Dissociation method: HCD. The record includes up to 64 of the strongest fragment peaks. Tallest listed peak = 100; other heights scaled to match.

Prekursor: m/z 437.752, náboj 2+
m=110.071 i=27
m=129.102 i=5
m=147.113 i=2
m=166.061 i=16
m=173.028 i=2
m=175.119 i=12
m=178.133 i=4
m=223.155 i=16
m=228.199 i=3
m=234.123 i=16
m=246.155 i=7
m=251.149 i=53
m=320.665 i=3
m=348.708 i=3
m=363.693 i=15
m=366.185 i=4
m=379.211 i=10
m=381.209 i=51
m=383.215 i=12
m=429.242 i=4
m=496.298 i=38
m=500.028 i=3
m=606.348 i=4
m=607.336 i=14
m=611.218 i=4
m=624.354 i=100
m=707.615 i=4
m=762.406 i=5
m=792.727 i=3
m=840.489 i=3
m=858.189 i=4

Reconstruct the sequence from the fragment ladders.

The precursor is at m/z 437.752, its charge is 2+, and its neutral mass is 873.489 Da.

Take water plus a proton (19.018) as the start and read the y series from the C-terminus:
y1 175.119: +156.101 = R
y2 246.155: +71.036 = A
y3 383.215: +137.060 = H
y4 496.298: +113.083 = L/I
y5 624.354: +128.056 = Q
Going from the last y ion to the whole peptide (MH+): 250.14 = possibly H + L/I (order not shown)

Reading from the N-terminal end, the b series starts at a proton (1.007):
b2 251.149: +250.142 = possibly H + L/I (order not shown)
b3 379.211: +128.062 = Q

So far the sequence reads {250.142}QLHAR, with masses in place of the unread parts. L stands for leucine or isoleucine, which have the same mass.

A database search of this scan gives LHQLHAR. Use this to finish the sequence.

The gap of 250.142 is LH, calculated 250.143.
Whole peptide: calculated 873.493 Da, measured 873.489.

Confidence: high
Fragment annotation: 110.071 [immonium H], 175.119 [y1], 223.155 [a2], 246.155 [y2], 251.149 [b2], 366.185 [y3-NH3], 379.211 [b3], 381.209 [y6^2], 383.215 [y3], 429.242 [parent-NH3^2], 496.298 [y4], 607.336 [y5-NH3], 624.354 [y5]